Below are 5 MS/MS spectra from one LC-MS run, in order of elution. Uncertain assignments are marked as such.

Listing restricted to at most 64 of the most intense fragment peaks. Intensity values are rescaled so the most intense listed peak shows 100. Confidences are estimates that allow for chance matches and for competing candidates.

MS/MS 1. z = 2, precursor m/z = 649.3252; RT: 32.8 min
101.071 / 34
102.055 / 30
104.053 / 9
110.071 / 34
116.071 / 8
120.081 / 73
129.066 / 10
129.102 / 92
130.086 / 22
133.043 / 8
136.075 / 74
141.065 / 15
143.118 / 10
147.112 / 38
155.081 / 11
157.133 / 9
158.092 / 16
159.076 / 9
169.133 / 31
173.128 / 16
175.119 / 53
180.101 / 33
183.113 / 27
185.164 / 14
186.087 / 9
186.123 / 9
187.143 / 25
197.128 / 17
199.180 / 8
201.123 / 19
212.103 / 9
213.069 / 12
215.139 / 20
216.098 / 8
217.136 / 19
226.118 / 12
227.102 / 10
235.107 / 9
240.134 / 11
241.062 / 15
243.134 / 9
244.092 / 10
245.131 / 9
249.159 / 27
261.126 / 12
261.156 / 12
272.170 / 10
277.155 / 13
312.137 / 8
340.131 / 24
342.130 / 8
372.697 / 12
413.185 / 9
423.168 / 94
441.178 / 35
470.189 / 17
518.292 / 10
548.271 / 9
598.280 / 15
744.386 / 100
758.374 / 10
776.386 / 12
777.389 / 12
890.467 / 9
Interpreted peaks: 147.112 = y1+ | 518.292 = y4+ | 744.386 = y6+ | 372.697 = y6++ | 241.062 = b2+ | 340.131 = b3+ | 441.178 = b4+ | 129.102 = y1-H2O+ | 130.086 = y1-NH3+ | 423.168 = b4-H2O+ | 213.069 = a2+ | 312.137 = a3+ | 413.185 = a4+ | 342.130 = internal-PED | 470.189 = internal-PEDQ | 598.280 = internal-PEDQK | 101.071 = Q immonium | 102.055 = E immonium
Suggested sequence: C[Pyro-carbamidomethyl]PVTIPEDQKK (75%)
Neutral mass: 1296.636 Da

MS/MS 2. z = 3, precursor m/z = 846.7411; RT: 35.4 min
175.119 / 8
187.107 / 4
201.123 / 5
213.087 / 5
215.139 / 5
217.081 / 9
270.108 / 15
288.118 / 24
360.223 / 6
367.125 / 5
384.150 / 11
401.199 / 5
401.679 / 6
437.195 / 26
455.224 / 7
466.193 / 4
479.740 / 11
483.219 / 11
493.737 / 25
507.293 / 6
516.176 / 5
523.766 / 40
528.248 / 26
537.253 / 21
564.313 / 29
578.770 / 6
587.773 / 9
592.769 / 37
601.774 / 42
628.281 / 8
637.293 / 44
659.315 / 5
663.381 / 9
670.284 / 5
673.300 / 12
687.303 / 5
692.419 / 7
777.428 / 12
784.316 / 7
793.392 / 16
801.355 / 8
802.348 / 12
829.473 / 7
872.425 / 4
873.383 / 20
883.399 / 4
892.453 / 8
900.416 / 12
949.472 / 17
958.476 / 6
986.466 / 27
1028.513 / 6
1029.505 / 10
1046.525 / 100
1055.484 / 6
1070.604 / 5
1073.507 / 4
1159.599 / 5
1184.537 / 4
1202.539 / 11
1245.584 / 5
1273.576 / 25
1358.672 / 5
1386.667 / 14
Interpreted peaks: no assignments
Suggested sequence: no confident match
Neutral mass: 2537.201 Da

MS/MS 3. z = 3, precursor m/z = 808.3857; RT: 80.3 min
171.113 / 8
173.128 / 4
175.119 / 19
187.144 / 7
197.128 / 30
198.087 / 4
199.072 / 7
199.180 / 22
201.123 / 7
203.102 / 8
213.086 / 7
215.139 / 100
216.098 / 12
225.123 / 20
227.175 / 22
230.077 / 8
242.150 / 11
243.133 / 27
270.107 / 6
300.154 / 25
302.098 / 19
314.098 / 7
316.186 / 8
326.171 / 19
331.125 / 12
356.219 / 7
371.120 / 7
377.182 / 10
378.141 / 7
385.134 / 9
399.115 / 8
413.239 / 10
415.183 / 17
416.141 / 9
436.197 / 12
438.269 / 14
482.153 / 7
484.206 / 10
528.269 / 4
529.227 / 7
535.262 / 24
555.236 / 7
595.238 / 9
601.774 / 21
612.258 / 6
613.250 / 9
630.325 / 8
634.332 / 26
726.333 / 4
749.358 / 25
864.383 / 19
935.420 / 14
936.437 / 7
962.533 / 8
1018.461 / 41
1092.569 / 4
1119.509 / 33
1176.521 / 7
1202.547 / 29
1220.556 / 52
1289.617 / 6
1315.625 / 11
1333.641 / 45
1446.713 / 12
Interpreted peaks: no assignments
Suggested sequence: no peptide assigned
Neutral mass: 2422.135 Da

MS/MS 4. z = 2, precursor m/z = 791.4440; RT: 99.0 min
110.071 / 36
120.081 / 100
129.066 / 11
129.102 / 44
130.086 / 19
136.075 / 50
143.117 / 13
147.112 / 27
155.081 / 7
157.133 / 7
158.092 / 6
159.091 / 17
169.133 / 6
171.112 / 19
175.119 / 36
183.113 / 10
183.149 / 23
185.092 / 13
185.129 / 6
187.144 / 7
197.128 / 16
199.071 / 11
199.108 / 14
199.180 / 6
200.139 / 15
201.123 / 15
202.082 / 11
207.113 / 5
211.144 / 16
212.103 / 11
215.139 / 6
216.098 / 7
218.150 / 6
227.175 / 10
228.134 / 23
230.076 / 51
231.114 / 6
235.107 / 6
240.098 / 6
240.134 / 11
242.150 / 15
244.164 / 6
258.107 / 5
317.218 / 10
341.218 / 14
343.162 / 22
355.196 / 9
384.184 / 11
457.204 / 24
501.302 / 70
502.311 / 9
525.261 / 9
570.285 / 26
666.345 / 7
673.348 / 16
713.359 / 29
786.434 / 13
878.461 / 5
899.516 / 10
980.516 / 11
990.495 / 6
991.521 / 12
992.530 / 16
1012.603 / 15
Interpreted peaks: 147.112 = y1+ | 218.150 = y2+ | 317.218 = y3+ | 501.302 = y5+ | 673.348 = y7+ | 786.434 = y8+ | 899.516 = y9+ | 1012.603 = y10+ | 230.076 = b2+ | 343.162 = b3+ | 457.204 = b4+ | 570.285 = b5+ | 129.102 = y1-H2O+ | 130.086 = y1-NH3+ | 200.139 = y2-H2O+ | 201.123 = y2-NH3+ | 666.345 = b6-NH3+ | 202.082 = a2+ | 341.218 = internal-INI | 355.196 = internal-PSVA
Suggested sequence: [Carbamidomethyl]-GDINILLIGDPSVAK (75%)
Neutral mass: 1580.873 Da

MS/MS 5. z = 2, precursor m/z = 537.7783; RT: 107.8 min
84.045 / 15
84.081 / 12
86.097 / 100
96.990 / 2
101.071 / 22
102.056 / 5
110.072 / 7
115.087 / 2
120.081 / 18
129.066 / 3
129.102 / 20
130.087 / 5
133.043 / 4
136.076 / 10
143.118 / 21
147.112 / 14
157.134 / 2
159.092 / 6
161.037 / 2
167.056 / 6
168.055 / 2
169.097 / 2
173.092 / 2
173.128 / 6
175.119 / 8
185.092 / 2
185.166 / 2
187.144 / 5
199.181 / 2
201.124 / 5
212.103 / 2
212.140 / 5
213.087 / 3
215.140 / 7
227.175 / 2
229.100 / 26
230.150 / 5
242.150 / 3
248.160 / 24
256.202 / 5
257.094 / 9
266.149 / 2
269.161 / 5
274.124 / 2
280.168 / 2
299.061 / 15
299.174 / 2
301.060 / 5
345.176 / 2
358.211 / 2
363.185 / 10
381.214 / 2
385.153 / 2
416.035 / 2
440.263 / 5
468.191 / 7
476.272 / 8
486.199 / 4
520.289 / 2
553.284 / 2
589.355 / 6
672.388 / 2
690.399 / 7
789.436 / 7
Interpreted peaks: 147.112 = y1+ | 248.160 = y2+ | 363.185 = y3+ | 476.272 = y4+ | 589.355 = y5+ | 690.399 = y6+ | 257.094 = b2+ | 385.153 = b3+ | 486.199 = b4+ | 129.102 = y1-H2O+ | 130.087 = y1-NH3+ | 230.150 = y2-H2O+ | 345.176 = y3-H2O+ | 672.388 = y6-H2O+ | 468.191 = b4-H2O+ | 229.100 = a2+ | 187.144 = internal-TL-CO | 199.181 = internal-LL-CO | 215.140 = internal-TL | 227.175 = internal-LL | 242.150 = internal-LQ | 84.045 = Q-NH3 immonium | 84.081 = K-NH3 immonium | 86.097 = L/I immonium | 101.071 = Q immonium
Suggested sequence: C[Pyro-carbamidomethyl]LQTLLDTK (75%)
Neutral mass: 1073.542 Da

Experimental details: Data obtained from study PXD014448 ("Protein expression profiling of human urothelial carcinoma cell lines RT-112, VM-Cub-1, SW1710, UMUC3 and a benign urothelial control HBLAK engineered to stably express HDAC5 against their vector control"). The biological source of the sample is Homo sapiens. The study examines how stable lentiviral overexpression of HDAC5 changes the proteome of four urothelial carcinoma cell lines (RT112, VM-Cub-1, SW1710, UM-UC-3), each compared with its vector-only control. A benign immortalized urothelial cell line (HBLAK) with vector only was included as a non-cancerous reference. The peptides come from proteins digested with trypsin. Instrument = Q Exactive; fragmentation = HCD.